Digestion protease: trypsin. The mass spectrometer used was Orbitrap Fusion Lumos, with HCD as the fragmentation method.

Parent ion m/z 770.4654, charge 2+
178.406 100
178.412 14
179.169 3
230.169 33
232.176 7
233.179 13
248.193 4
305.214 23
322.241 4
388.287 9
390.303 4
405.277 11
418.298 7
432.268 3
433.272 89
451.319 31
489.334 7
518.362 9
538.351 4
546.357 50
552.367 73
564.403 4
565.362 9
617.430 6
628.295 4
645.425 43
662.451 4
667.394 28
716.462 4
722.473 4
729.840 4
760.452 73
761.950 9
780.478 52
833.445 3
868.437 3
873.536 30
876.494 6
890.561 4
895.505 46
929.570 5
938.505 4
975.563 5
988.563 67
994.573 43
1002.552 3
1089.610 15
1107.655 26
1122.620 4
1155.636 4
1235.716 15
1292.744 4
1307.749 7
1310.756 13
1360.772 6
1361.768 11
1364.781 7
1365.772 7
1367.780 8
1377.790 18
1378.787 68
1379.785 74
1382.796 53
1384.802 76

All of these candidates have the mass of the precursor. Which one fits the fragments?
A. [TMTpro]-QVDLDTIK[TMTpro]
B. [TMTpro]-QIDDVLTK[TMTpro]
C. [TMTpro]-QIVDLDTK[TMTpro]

Final answer: C, [TMTpro]-QIVDLDTK[TMTpro].

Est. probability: 99%
What each peak is: cleaved tag 305.214 | a1 405.277 | b1 433.272 | y1 451.319 | a2 518.362 | b2 546.357 | y2 552.367 | a3 617.430 | b3 645.425 | y3 667.394 | b4 760.452 | precursor-NH3++ 761.950 | y4 780.478 | b5 873.536 | y5 895.505 | b6 988.563 | y6 994.573 | b7 1089.610 | y7 1107.655